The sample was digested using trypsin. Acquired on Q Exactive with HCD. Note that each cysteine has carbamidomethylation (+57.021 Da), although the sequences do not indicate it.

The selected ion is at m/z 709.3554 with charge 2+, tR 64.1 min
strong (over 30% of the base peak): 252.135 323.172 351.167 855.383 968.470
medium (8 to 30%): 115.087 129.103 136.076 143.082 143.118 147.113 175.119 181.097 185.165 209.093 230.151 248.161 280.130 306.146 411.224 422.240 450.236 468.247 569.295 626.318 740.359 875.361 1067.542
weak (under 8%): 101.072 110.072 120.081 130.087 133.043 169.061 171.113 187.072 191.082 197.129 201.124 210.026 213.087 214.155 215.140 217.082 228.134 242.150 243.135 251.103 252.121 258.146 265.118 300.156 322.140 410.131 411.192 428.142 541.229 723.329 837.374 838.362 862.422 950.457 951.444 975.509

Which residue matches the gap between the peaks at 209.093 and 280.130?
The match is alanine (A): gap 71.037, residue mass 71.037.

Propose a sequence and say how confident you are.
1. [-17.0265]-QPAAVIDNGTGYTK [secure, 99%]

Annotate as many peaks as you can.
101.072 is Imm-Q; 115.087 is internal-AA-28; 129.103 is y_1-18; 130.087 is y_1-17; 136.076 is Imm-Y; 143.082 is internal-AA; 143.118 is internal-AV-28; 147.113 is y_1; 171.113 is internal-AV; 181.097 is a_2; 191.082 is b_2-18; 209.093 is b_2; 230.151 is y_2-18; 242.150 is internal-AAV; 248.161 is y_2; 252.135 is a_3; 265.118 is internal-YT; 280.130 is b_3; 322.140 is internal-TGY; 323.172 is a_4; 351.167 is b_4; 411.224 is y_3; 422.240 is a_5; 450.236 is b_5; 468.247 is y_4; 569.295 is y_5; 626.318 is y_6; 723.329 is y_7-17; 740.359 is y_7; 837.374 is y_8-18; 838.362 is y_8-17; 855.383 is y_8; 950.457 is b_10; 951.444 is y_9-17; 968.470 is y_9; 1067.542 is y_10

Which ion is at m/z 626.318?
Peak m/z 626.318 -> y_6: the last 6 residues (GTGYTK), charge 1+.

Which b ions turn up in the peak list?
b2, b3, b4, b5 and b10.

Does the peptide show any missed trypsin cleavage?
No, none.